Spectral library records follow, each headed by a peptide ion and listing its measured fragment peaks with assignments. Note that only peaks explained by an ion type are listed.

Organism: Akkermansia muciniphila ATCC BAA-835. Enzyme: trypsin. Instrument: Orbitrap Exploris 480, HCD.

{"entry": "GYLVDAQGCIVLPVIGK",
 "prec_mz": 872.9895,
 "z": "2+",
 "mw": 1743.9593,
 "mzs": [129.102,136.076,193.097,197.128,204.134,221.092,310.211,317.218,328.187,334.176,433.246,513.339,626.425,725.495,998.607,1126.664,1197.702,1312.723],
 "intensities": [258,210,206,90,212,443,98,269,119,731,86,999,289,114,410,154,111,290],
 "assignment": ["y1-H2O","Imm-Y","a2","int(PV)","y2","b2","int(VLP)","y3","int(LVD)","b3","b4","y5","y6","y7","y10","y11","y12","y13"]}
Assignment confidence: very strong, 99%